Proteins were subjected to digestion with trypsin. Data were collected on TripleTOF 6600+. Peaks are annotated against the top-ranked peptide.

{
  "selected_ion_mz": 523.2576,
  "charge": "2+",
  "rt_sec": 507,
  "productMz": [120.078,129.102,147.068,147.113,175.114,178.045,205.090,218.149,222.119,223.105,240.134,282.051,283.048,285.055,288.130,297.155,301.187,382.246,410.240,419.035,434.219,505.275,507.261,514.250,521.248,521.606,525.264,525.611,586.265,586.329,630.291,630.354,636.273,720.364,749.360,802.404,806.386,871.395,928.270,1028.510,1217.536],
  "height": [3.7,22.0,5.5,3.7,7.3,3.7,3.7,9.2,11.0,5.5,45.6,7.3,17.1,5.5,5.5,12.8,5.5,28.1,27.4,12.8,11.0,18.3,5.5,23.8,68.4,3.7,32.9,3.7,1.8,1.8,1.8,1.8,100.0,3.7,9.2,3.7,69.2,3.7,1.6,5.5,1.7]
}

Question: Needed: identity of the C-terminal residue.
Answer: Arginine, written R.

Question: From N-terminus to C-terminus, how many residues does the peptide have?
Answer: 9 residues long.

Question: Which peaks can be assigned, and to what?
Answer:
- 434.22: y(3) +C(+57.02)VR
- 521.25: y(4) +S
- 636.27: y(5) +D
- 749.36: y(6) +I
- 806.39: y(7) +G
- 240.13: b(2) +(-17.03)-QK
- 297.16: b(3) +G
- 410.24: b(4) +I
- 525.26: b(5) +D
- 871.40: b(8) +SC(+57.02)V
- 223.11: b(2)-NH3
- 507.26: b(5)-H2O
- 382.25: a(4)
- 514.25: prec-H2O 2+

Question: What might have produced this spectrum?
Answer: (-17.03)-QKGIDSC(+57.02)VR (confident)

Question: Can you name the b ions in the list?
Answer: b2, b3, b4, b5 and b8.